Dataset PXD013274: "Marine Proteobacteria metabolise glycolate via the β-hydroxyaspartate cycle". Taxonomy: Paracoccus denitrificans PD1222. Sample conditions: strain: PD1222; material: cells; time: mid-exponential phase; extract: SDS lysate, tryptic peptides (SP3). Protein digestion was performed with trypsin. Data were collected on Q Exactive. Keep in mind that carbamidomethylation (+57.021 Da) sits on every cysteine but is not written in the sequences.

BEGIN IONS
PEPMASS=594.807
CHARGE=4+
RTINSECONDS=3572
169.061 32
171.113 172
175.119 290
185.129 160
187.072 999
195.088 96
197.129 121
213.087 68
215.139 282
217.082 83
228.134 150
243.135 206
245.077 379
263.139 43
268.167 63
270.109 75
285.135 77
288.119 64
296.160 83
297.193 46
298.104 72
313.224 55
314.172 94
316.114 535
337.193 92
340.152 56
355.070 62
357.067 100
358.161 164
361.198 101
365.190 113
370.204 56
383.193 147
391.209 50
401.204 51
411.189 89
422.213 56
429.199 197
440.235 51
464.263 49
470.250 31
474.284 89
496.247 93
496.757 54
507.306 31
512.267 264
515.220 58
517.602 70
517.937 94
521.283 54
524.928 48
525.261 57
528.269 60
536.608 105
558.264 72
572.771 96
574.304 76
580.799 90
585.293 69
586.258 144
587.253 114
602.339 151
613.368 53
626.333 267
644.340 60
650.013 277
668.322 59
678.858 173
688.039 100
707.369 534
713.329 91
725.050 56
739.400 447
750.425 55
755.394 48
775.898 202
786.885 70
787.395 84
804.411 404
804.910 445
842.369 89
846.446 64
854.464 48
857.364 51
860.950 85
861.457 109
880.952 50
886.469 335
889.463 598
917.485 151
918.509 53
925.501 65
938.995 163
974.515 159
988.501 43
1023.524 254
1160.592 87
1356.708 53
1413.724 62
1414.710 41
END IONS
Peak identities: b2 (187.072); y15++ (889.463); b3 (316.114); y11++ (707.369); y5 (739.400); y13++ M+1 (804.910); y13++ (804.411); internal DE (245.077); y6 (886.469); y1 (175.119); internal EL-CO (215.139); y17+++ (650.013); y16+++ (626.333); y7++ (512.267); y7 (1023.524); internal EL (243.135); y12++ (775.898); b4 (429.199); y10++ (678.858); internal AV (171.113); internal DEL (358.161); y16++ (938.995); internal LA (185.129); y17++ (974.515); y4 (602.339); internal AVG (228.134); internal PV (197.129); y14++ M+1 (861.457); y13+++ (536.608); y2 (361.198); internal GH (195.088); y12+++ M+1 (517.937); internal ELA (314.172); y8++ (580.799); b4-H2O (411.189); y3 (474.284); y8 (1160.592); y14++ (860.950); y6+++ (296.160); internal DE-CO (217.082); internal HF (285.135); y14+++ (574.304); b3-H2O (298.104); y12+++ (517.602); a3 (288.119); y11 (1413.724); y5++ (370.204); internal DEL-H2O (340.152); y10 (1356.708); a4 (401.204); y15-NH3++ (880.952); internal HGPV (391.209); b2-H2O (169.061)
Top hit: ADELAVGLGHGPVHHFHQLWR 99%
Elemental formula: C109H158N34O27 | Calculated monoisotopic mass: 2375.2036 Da | Share of listed intensity explained: 76% | Bonds covered: 18 of 20 | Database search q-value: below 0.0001 | Protein's organism: Paracoccus denitrificans | Measured neutral mass: 2375.199 Da